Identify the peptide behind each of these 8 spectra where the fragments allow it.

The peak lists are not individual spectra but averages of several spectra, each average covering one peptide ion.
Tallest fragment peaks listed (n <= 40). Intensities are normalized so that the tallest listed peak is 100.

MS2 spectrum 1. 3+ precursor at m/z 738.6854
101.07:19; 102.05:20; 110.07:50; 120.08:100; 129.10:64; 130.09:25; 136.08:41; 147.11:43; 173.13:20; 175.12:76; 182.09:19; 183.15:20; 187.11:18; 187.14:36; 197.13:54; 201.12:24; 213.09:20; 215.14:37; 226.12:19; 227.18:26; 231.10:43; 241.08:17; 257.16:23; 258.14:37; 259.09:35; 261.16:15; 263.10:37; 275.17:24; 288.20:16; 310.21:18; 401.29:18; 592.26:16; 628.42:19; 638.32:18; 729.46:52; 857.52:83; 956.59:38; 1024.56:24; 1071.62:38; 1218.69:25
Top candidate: LTLPPGATVDHMLM(+15.99)ESDDQK
Certainty: 0.40
Not ruled out: LTLPPGATVDHM(+15.99)LMESDDQK, probability 0.20
Same sequence; the site is what is uncertain.
Ion assignments (best match):
  101.07 Imm-Q
  102.05 Imm-E
  110.07 Imm-H
  129.10 y1-H2O
  130.09 y1-NH3
  147.11 y1
  187.14 a2
  197.13 b2-H2O
  215.14 b2
  226.12 int PGA
  257.16 y2-H2O
  258.14 y2-NH3
  275.17 y2
  310.21 b3-H2O
  592.26 y5

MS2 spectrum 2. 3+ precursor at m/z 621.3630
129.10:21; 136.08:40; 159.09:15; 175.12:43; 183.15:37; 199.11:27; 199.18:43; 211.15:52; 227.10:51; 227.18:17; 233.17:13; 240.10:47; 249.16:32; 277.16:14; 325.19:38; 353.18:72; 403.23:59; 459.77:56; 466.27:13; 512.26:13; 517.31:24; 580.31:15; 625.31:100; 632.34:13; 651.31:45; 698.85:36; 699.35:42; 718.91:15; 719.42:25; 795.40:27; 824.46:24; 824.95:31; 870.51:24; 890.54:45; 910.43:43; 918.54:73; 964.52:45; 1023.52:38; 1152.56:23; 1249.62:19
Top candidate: LLQAPLIDQPLELRDK
Certainty: 0.60
Ion assignments:
  129.10 y1-H2O
  199.18 a2
  227.18 b2
  718.91 y12^2
  719.42 y12^2+i
  870.51 y7

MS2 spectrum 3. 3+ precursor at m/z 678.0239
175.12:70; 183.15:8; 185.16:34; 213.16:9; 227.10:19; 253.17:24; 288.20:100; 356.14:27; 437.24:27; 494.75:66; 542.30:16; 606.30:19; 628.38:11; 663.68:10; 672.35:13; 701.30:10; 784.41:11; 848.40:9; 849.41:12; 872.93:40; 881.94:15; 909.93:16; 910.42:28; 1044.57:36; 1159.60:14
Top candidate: LRTGTVVTTDDRNWELR
Certainty: 0.90
Ion assignments:
  175.12 y1
  253.17 b2-NH3
  288.20 y2
  437.24 y6^2
  494.75 y7^2
  628.38 b6
  672.35 parent-NH3^3
  872.93 b15^2
  881.94 y15^2
  1044.57 b10
  1159.60 b11

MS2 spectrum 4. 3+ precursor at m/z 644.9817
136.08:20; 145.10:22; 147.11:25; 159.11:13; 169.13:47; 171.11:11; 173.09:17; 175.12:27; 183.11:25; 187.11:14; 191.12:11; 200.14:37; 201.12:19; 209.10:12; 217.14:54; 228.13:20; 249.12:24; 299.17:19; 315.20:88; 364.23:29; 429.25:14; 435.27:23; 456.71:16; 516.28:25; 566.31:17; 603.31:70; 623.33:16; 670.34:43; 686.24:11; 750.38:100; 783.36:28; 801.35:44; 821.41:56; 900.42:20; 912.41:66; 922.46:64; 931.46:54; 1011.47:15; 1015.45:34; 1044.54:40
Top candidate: LLHAMGC(+57.02)EVTAFSSNPAK
Certainty: 0.99
Ion assignments:
  145.10 int TA-CO
  147.11 y1
  173.09 int TA
  200.14 y2-H2O
  201.12 y2-NH3
  209.10 int HA
  315.20 y3
  364.23 b3
  429.25 y4
  435.27 b4
  456.71 b8^2
  516.28 y5
  566.31 b5
  603.31 y6
  623.33 b6
  750.38 y7
  783.36 b7
  821.41 y8
  912.41 b8
  922.46 y9
  1011.47 b9

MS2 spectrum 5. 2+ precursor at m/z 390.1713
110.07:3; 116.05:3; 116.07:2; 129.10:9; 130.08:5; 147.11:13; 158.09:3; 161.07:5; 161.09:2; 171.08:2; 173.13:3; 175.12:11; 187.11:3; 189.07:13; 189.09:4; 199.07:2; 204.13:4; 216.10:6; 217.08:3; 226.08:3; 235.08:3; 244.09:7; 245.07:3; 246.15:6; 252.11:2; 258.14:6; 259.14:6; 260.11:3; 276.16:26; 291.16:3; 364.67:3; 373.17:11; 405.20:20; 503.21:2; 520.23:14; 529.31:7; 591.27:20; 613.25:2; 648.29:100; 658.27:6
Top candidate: MGADETR
Certainty: 0.99
Ion assignments:
  158.09 y1-NH3
  161.07 a2
  175.12 y1
  189.07 b2
  217.08 int DE-CO
  244.09 int GAD
  245.07 int DE
  252.11 y4-NH3^2
  259.14 y2-NH3
  260.11 b3
  276.16 y2
  405.20 y3
  503.21 y4-NH3
  520.23 y4
  591.27 y5
  648.29 y6

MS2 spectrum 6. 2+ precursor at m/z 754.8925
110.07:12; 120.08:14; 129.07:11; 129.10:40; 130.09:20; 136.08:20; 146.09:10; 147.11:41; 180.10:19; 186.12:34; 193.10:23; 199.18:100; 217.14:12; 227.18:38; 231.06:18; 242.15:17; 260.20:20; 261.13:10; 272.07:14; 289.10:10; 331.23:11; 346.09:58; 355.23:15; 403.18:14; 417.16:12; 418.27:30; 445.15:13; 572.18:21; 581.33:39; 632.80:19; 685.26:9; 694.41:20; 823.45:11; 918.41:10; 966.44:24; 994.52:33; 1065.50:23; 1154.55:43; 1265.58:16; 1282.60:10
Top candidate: LLQC(+57.02)GNEIYSAIK
Certainty: 0.99
Ion assignments:
  129.10 y1-H2O
  130.09 y1-NH3
  136.08 Imm-Y
  147.11 y1
  199.18 a2
  227.18 b2
  242.15 int LQ
  260.20 y2
  289.10 int QC(+57.02)
  331.23 y3
  355.23 b3
  418.27 y4
  581.33 y5
  632.80 y11-H2O^2
  694.41 y6
  823.45 y7
  994.52 y9
  1154.55 y10
  1265.58 y11-NH3
  1282.60 y11

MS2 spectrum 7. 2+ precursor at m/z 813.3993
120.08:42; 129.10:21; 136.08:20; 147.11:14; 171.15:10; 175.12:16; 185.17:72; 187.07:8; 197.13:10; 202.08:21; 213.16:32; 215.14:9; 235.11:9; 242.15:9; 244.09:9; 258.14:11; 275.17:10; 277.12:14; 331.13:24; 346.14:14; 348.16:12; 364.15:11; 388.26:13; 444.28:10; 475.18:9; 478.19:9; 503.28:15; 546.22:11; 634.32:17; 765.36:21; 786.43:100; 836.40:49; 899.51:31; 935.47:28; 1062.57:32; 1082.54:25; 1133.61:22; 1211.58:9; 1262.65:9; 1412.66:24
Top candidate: LVSN(+0.98)EFVAMMDLQK
Certainty: 0.99
Ion assignments:
  120.08 Imm-F
  129.10 y1-H2O
  147.11 y1
  185.17 a2
  213.16 b2
  242.15 int LQ
  258.14 y2-NH3
  275.17 y2
  277.12 int EF
  388.26 y3
  503.28 y4
  634.32 y5
  765.36 y6
  836.40 y7
  935.47 y8
  1082.54 y9
  1211.58 y10

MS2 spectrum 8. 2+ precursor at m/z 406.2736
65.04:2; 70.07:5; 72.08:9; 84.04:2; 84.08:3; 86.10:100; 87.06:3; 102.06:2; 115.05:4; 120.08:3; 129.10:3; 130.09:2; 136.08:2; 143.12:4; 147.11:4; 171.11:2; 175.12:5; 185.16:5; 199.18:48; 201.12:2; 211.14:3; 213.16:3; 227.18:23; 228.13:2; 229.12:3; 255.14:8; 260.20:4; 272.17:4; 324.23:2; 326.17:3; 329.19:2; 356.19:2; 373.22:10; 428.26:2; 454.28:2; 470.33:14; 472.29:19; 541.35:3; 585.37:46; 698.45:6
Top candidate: LLLVTPR
Certainty: 0.99
Ion assignments:
  70.07 Imm-P
  72.08 Imm-V
  86.10 Imm-L/I
  175.12 y1
  185.16 int LV-CO
  199.18 a2
  201.12 int VT
  213.16 int LV
  227.18 b2
  228.13 y4-NH3^2
  255.14 y2-NH3
  272.17 y2
  356.19 y3-NH3
  373.22 y3
  454.28 y4-H2O
  472.29 y4
  585.37 y5
  698.45 y6

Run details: Sample species: Escherichia coli. Fragmentation used: HCD.